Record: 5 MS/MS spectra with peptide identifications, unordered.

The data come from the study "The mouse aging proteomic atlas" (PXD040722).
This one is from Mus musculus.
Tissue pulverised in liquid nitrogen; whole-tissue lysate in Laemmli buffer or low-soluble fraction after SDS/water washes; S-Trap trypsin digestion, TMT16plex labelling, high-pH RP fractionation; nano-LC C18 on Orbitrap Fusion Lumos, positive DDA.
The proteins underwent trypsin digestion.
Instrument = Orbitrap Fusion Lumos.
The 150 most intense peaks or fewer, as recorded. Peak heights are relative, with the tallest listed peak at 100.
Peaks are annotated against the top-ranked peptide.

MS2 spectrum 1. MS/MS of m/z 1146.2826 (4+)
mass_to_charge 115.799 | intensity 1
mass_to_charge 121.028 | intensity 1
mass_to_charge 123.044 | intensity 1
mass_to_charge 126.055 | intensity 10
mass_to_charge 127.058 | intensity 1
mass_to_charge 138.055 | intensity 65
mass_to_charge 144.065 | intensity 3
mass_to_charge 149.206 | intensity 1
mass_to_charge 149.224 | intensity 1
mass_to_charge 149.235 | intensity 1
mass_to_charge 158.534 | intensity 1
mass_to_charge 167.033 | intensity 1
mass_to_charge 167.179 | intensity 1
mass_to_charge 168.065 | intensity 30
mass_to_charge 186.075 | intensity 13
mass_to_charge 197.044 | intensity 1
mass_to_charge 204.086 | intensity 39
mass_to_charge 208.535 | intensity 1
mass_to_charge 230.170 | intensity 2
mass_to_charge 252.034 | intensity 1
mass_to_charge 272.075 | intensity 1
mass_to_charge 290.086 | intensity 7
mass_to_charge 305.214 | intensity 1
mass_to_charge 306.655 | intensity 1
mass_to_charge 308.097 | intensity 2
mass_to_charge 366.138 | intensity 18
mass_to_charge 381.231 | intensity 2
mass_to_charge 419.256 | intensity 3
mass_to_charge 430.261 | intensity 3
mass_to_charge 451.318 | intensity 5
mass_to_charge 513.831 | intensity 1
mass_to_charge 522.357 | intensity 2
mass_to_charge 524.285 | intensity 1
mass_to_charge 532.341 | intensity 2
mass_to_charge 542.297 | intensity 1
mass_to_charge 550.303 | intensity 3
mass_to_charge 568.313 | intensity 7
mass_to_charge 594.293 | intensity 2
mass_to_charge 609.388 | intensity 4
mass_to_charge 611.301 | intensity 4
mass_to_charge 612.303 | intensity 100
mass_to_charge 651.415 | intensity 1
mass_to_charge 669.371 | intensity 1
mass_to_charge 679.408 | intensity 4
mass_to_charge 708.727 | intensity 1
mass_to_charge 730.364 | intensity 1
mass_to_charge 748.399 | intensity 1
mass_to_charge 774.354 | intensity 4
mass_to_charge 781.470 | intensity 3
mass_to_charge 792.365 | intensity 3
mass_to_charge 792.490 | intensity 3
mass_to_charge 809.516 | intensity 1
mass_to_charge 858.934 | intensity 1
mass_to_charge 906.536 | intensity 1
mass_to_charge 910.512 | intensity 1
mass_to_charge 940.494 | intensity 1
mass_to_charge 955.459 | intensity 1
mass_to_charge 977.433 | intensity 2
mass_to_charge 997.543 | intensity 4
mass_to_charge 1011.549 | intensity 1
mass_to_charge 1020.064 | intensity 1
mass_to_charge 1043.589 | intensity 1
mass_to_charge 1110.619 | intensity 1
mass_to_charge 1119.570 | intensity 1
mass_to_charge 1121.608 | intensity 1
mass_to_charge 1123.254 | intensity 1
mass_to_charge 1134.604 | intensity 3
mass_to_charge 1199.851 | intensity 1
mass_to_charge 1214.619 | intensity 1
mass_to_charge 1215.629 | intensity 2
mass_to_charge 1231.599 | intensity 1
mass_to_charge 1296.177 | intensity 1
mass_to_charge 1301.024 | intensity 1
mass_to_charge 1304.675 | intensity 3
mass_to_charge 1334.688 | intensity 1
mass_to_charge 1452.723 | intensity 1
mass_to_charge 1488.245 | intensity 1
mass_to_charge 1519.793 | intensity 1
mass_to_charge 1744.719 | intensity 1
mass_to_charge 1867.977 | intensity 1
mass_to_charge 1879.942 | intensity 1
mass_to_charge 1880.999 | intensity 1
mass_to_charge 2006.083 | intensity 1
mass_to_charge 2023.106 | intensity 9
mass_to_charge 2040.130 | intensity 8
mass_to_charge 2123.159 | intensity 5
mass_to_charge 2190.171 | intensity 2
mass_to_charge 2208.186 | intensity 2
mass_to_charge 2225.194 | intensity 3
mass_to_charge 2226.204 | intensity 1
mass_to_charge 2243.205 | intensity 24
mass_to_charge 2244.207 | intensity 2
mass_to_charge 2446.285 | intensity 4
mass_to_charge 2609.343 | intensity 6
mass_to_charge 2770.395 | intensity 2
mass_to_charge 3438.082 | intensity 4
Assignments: y1 +K(tmtpro) 451.318 | y2 +A 522.357 | y3 +S 609.388 | y5 +TA 781.470 | y7 +SE 997.543 | y8 +H 1134.604 | b1 +(tmtpro)-N 419.256 | b2 +L 532.341 | b3 +F 679.408 | b4 +L 792.490 | b5 +N 906.536 | b6 +H 1043.589 | HexNAc fragment 138.055 | HexNAc fragment 144.065 | HexNAc-2H2O 168.065 | HexNAc-H2O 186.075 | HexNAc 204.086 | HexHexNAc 366.138 | Y3^2 1304.675 | Y0 2040.130 | Y1 2243.205 | Y2 2446.285 | Y4 2770.395 | cleaved tag 305.214 | Y1+i 2244.207
Peptide matches:
1) (tmtpro)-NLFLNHSETASAK(tmtpro) plus an N-glycan near 2540 Da; its composition is open, taking the precursor as the M+2 isotope peak: 90%

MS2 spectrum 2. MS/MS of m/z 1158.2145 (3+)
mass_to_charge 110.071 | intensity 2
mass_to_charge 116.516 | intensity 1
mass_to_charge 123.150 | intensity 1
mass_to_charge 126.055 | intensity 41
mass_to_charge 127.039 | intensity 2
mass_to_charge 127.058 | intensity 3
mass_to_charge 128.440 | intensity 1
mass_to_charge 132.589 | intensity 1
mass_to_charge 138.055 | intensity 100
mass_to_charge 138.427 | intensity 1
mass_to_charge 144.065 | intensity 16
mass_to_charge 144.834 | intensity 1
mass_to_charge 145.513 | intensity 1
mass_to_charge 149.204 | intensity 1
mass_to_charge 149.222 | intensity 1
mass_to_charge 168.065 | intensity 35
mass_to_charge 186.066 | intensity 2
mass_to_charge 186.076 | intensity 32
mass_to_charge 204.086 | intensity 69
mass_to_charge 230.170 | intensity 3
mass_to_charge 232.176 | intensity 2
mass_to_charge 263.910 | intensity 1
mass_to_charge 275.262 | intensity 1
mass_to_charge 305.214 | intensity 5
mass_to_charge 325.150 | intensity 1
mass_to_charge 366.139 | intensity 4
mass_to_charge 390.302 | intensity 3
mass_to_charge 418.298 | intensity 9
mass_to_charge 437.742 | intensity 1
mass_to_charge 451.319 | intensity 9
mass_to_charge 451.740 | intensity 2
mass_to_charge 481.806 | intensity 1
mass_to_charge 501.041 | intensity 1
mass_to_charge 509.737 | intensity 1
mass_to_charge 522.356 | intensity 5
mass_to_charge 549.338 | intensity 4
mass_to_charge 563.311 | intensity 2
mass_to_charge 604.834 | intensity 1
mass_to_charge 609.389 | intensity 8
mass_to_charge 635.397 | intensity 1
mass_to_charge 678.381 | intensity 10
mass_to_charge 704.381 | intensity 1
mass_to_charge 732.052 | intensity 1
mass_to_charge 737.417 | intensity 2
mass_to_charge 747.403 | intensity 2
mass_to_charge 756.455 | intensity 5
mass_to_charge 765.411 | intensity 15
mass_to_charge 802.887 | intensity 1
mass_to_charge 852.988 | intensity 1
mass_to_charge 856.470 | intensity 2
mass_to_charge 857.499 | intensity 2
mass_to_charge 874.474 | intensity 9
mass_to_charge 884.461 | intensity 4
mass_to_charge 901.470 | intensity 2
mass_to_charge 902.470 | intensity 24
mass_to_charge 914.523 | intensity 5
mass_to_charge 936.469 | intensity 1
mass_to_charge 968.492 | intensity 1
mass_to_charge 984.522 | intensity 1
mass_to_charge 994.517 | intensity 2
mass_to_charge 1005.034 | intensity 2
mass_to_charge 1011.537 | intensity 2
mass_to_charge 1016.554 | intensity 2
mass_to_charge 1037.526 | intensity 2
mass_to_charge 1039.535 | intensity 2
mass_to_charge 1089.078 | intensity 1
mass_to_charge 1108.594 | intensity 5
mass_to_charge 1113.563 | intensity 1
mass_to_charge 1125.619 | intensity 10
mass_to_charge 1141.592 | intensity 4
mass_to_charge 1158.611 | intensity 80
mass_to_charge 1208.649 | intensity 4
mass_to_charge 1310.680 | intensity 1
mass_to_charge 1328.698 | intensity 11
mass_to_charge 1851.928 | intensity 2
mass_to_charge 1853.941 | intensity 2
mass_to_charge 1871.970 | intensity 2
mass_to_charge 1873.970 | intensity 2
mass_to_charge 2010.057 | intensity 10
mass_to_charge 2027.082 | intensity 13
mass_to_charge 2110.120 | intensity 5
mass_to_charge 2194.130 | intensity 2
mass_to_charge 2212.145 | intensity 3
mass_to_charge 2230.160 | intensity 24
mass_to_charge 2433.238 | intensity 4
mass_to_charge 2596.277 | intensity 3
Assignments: y1 +K(tmtpro) 451.319 | y2 +A 522.356 | y3 +S 609.389 | y4 +F 756.455 | y5 +T 857.499 | y6 +G 914.523 | y8 +PN 1125.619 | y8^2 563.311 | b1 +(tmtpro)-I 418.298 | b2 +M 549.338 | b3 +E 678.381 | b4 +S 765.411 | b5 +H 902.470 | b5^2 451.740 | b7 +PN 1113.563 | y7-NH3 1011.537 | y8-NH3 1108.594 | b4-H2O 747.403 | b5-H2O 884.461 | a1 390.302 | a4 737.417 | a5 874.474 | HexNAc fragment 138.055 | HexNAc fragment 144.065 | HexNAc-2H2O 168.065 | HexNAc-H2O 186.076 | HexNAc 204.086 | HexHexNAc 366.139 | Y0 2027.082 | Y1 2230.160 | Y2 2433.238 | imm. H 110.071 | cleaved tag 305.214
Peptide matches:
1) (tmtpro)-IMESHPNGTFSAK(tmtpro), glycosylated (about 1445 Da of glycan, composition uncertain), taking the precursor as the M+1 isotope peak: 90%

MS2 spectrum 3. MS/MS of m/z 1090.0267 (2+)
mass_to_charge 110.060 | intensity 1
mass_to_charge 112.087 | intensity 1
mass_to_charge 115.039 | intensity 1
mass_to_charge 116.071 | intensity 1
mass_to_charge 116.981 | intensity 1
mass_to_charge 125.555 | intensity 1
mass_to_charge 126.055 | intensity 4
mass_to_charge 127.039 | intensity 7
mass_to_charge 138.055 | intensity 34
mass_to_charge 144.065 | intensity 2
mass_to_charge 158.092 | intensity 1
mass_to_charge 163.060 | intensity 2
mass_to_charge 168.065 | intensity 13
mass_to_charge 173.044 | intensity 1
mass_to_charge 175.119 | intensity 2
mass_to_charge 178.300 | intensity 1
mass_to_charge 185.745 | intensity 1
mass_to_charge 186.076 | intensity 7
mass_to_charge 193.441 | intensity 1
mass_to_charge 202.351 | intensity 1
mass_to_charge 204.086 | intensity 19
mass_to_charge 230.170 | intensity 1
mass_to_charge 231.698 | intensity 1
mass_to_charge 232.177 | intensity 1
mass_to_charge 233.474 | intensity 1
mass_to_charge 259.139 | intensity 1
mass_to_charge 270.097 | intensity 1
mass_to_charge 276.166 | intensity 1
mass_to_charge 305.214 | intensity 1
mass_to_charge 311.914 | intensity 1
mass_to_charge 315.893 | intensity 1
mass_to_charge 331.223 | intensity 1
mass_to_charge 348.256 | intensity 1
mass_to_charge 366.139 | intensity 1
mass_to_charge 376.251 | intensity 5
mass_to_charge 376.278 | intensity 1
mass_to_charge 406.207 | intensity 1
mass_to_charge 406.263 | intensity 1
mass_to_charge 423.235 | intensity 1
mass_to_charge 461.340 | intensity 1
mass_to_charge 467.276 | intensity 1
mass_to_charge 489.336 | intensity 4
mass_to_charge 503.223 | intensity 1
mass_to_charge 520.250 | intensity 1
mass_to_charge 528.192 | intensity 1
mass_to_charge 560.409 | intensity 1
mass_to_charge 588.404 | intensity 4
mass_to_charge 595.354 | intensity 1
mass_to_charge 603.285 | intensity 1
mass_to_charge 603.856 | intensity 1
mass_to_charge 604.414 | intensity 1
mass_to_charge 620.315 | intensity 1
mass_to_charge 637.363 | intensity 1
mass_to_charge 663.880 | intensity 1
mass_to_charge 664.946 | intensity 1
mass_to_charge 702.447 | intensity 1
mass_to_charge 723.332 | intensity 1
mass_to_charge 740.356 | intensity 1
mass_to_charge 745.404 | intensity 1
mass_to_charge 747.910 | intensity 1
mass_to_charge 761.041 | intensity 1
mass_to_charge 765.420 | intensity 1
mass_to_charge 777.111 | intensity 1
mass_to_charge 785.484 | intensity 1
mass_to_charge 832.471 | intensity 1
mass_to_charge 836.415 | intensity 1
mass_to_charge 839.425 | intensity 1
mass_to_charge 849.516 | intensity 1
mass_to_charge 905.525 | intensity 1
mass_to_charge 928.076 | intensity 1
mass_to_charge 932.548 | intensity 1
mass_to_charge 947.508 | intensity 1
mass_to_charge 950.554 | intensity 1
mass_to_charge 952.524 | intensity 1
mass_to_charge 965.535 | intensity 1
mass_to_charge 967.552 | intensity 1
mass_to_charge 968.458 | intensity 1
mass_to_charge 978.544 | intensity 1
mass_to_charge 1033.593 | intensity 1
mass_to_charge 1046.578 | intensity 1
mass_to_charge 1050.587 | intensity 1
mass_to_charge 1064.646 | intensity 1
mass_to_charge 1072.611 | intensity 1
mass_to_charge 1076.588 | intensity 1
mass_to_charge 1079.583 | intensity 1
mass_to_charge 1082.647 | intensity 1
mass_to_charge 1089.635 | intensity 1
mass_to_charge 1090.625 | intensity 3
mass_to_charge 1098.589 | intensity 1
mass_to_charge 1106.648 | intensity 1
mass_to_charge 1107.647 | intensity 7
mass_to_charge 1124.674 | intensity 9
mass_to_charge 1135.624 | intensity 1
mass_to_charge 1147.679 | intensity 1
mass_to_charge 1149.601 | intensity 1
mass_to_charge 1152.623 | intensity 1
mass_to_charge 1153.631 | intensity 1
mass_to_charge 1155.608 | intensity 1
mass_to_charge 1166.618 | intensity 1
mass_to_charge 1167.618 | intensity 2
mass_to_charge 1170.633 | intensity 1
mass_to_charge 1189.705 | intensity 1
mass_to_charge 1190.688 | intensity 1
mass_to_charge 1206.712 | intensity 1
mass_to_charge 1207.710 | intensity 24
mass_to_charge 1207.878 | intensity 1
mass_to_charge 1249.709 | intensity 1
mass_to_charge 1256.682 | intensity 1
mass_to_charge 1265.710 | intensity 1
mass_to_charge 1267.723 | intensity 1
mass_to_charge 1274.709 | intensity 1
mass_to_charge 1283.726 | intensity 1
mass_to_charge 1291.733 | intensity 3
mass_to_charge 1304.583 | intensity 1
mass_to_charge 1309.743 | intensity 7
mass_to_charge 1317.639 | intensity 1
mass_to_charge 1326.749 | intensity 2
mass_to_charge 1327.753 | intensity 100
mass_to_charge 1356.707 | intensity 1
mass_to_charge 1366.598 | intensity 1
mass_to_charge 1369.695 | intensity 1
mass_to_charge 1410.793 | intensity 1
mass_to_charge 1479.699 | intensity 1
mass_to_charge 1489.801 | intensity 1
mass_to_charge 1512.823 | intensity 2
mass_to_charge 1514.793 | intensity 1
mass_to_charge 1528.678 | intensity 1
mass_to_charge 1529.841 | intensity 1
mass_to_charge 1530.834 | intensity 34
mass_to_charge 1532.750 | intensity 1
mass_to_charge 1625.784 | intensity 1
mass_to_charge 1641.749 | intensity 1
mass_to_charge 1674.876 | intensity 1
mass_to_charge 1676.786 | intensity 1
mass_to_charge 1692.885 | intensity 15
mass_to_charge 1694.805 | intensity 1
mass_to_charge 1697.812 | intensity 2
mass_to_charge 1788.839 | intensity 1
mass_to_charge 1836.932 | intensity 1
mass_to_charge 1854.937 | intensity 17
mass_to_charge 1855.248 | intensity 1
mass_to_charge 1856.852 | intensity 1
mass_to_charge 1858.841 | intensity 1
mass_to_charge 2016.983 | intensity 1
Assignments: y1 +R 175.119 | b1 +(tmtpro)-A 376.251 | b2 +L 489.336 | b3 +V 588.404 | b4 +N 702.447 | b5 +F 849.516 | HexNAc fragment 138.055 | HexNAc fragment 144.065 | HexNAc-2H2O 168.065 | HexNAc-H2O 186.076 | HexNAc 204.086 | HexHexNAc 366.139 | Y0 1124.674 | Y1 1327.753 | Y2 1530.834 | Y3 1692.885 | Y4 1854.937 | Y5 2016.983 | imm. R-NH3 112.087 | cleaved tag 305.214
Peptide matches:
1) (tmtpro)-ALVN(HexNAc2Hex4)FTR: 90%

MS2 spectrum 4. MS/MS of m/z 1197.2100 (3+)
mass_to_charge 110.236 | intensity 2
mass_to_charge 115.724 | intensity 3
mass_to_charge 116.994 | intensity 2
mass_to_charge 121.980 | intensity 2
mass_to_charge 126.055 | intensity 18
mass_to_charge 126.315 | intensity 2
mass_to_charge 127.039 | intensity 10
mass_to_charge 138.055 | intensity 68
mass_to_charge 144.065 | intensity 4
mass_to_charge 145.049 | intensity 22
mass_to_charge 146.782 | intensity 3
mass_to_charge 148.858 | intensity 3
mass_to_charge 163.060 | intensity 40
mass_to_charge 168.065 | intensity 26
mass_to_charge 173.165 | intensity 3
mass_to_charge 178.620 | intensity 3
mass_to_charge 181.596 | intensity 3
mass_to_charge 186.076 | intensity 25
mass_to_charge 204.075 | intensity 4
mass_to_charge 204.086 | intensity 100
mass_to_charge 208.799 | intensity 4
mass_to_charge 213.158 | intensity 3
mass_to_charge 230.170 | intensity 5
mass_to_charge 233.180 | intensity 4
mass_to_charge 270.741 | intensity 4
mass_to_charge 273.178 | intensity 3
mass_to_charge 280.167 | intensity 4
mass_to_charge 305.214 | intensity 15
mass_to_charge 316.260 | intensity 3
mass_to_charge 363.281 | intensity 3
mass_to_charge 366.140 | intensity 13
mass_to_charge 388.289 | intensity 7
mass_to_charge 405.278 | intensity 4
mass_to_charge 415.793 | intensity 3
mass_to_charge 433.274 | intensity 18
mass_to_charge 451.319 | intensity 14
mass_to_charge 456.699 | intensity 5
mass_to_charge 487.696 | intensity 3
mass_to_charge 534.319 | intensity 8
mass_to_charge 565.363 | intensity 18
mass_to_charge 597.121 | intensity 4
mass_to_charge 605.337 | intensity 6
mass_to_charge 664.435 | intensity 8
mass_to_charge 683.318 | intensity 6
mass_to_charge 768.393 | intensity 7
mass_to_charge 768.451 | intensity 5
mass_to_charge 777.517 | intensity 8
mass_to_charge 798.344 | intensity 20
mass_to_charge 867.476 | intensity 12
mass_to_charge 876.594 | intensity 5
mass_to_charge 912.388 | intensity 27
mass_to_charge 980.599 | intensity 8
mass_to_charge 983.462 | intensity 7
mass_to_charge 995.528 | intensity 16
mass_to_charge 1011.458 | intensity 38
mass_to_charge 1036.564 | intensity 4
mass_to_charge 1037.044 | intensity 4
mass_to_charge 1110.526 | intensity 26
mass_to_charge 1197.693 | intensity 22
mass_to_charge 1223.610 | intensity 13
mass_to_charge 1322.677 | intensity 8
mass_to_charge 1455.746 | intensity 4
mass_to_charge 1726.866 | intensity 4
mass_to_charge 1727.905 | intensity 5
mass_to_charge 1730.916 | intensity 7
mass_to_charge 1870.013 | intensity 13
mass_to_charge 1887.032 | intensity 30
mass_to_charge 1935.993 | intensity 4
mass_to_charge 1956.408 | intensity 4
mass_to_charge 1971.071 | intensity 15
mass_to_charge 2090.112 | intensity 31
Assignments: y1 +K[+304.2071] 451.319 | y2 +N 565.363 | y3 +V 664.435 | y4 +I 777.517 | b1 +[+304.2071]-Q 433.274 | b2 +T 534.319 | b3 +C[+45.9877] 683.318 | b4 +D 798.344 | b5 +N 912.388 | b6 +V 1011.458 | b7 +V 1110.526 | b8 +I 1223.610 | b9 +V 1322.677 | a1 405.278 | a6 983.462 | HexNAc fragment 138.055 | HexNAc fragment 144.065 | HexNAc-2H2O 168.065 | HexNAc-H2O 186.076 | HexNAc 204.086 | HexHexNAc 366.140 | Y0 1887.032 | Y1 2090.112 | int. VI 213.158 | cleaved tag 305.214
Peptide matches:
1) [+304.2071]-QTC[+45.9877]DNVVIVN[+1702.5813]K[+304.2071]: 90%

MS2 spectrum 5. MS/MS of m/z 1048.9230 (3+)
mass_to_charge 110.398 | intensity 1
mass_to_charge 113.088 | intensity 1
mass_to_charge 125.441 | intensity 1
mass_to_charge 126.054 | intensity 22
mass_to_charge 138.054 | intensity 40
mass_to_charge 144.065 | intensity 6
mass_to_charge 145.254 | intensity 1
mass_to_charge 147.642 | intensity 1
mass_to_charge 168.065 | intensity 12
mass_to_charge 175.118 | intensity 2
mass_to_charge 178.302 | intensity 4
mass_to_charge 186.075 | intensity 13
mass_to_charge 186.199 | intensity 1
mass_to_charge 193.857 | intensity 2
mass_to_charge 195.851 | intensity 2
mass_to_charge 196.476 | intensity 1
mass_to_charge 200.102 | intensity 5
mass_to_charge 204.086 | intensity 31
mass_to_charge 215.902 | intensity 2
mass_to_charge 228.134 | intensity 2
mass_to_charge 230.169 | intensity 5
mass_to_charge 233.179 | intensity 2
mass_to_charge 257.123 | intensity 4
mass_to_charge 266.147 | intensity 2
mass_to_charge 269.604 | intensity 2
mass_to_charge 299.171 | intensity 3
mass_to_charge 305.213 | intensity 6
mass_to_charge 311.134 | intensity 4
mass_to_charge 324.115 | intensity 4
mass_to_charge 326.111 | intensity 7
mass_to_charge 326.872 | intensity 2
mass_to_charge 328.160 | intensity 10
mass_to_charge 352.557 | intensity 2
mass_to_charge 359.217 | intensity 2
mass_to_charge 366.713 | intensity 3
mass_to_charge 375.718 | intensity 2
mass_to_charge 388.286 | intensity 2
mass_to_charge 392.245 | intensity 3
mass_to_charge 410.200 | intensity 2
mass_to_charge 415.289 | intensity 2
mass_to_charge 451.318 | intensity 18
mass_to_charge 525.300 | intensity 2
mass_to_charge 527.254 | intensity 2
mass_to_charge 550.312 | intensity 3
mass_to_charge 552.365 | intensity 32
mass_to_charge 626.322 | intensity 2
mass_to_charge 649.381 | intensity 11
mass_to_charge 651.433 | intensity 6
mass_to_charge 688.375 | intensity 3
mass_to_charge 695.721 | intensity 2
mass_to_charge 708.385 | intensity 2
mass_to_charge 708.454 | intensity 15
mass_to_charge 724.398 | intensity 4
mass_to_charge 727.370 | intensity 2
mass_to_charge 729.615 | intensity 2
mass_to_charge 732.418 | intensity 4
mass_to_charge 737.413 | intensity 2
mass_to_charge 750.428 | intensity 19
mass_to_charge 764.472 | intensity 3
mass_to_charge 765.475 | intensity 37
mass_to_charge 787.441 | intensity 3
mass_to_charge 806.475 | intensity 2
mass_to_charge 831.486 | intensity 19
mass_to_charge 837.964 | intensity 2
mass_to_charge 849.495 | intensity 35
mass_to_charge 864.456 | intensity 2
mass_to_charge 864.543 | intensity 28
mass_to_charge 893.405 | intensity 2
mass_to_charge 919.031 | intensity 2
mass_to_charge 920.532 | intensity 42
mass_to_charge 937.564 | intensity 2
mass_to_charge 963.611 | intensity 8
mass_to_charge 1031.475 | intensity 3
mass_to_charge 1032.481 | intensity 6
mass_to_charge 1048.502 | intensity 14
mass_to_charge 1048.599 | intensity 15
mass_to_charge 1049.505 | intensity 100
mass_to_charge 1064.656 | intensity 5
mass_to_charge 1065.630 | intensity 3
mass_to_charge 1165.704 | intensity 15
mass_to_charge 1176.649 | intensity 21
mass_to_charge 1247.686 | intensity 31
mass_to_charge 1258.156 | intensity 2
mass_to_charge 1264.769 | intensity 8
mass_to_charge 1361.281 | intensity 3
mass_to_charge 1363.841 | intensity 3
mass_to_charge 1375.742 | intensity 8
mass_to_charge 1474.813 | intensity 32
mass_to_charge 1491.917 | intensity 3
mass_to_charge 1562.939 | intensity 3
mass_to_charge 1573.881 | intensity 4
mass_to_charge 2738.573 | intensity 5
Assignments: y1 +K(tmtpro) 451.318 | y2 +T 552.365 | y3 +V 651.433 | y4 +G 708.454 | y5 +G 765.475 | y6 +V 864.543 | y7 +V 963.611 | y8 +T 1064.656 | y9 +T 1165.704 | y10 +V 1264.769 | y11 +V 1363.841 | y13 +AQ 1562.939 | b1 +(tmtpro)-S 392.245 | b3 +GT 550.312 | b4 +V 649.381 | b5 +T 750.428 | b6 +V 849.495 | b7 +A 920.532 | b9 +QQ 1176.649 | b10 +A 1247.686 | b11 +Q 1375.742 | b12 +V 1474.813 | b13 +V 1573.881 | b5-H2O 732.418 | b6-H2O 831.486 | HexNAc fragment 138.054 | HexNAc fragment 144.065 | HexNAc-2H2O 168.065 | HexNAc-H2O 186.075 | HexNAc 204.086 | Y0 2738.573 | int. AQ 200.102 | int. QV 228.134 | int. QQ 257.123 | int. VAQ 299.171 | int. AQQ 328.160 | cleaved tag 305.213
Peptide matches:
1) (tmtpro)-SGTVTVAQQAQVVTTVVGGVTK(tmtpro) with O-linked sugar of composition HexNAc2 (+406.159 Da) (unlocalised): 90%